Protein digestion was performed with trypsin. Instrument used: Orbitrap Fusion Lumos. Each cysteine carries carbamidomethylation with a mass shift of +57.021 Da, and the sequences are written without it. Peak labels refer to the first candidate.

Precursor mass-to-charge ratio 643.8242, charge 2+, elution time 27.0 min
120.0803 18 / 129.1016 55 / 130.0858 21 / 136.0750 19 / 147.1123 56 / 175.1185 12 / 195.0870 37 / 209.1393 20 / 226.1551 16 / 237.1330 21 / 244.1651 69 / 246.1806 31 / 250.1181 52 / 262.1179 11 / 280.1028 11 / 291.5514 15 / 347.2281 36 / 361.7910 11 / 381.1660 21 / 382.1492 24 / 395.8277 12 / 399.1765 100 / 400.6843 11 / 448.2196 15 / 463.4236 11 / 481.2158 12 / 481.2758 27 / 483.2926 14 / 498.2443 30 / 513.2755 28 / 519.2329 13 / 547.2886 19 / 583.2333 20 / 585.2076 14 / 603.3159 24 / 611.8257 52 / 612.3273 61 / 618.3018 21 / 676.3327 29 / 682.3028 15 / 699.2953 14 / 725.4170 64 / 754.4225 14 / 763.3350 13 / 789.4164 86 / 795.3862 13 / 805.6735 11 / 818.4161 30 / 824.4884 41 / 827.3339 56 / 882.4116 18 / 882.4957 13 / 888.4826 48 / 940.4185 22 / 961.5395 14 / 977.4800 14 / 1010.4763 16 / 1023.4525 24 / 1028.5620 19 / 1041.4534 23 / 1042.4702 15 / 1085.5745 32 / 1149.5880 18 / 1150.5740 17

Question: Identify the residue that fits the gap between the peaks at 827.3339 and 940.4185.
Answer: It works out to 113.0846, which fits leucine or isoleucine (L/I) (residue mass 113.0841).

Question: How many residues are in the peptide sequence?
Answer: Its length is 11 residues.

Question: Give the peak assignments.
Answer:
- 147.1123: y1
- 246.1806: y2
- 347.2281: y3
- 1149.5880: y10
- 195.0870: b2
- 585.2076: b5
- 827.3339: b7
- 940.4185: b8
- 129.1016: y1-H2O
- 130.0858: y1-NH3
- 1028.5620: y9-CH4SO
- 1085.5745: y10-CH4SO
- 763.3350: b7-CH4SO
- 1023.4525: b9-H2O
- 611.8257: precursor-CH4SO(2+)
- 612.3273: precursor-CH4SO(2+) 13C

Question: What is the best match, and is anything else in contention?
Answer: HGQM(ox)DLEITVK (confidence 95%)
Apparently also in the isolation window: FNHVIEVGM(ox)PK, 2+, precursor 643.83. Ions: y2 244.1651, b2 262.1179, b3 399.1765, y4 448.2196, b4 498.2443, y5 547.2886, y6 676.3327, y7 789.4164, y8 888.4826